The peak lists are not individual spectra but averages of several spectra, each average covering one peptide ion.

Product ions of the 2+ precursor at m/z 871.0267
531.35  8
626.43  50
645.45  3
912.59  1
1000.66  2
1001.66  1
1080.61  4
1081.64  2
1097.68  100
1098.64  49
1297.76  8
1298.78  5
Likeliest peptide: [iTRAQ4plex]-TVVSIPNGPSALAVK[iTRAQ4plex], probability 90%
Mods: an iTRAQ 4-plex tag on the N-terminus and an iTRAQ 4-plex tag on K15
Formula: C73[13C]6H137N19[15N]2O22
Calculated mass: 1740.0389 Da
Intensity explained: 100%
Matched peaks: 531.35 is b4; 626.43 is b5-H2O; 645.45 is y5; 912.59 is b8; 1000.66 is y9; 1001.66 is y9 M+1; 1080.61 is y10-NH3; 1081.64 is y10-NH3 M+1; 1097.68 is y10; 1098.64 is y10 M+1; 1297.76 is y12; 1298.78 is y12 M+1

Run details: Species sampled: Arabidopsis thaliana. Fragmentation type: CID. The fragment scans are low resolution (about ±0.5 m/z).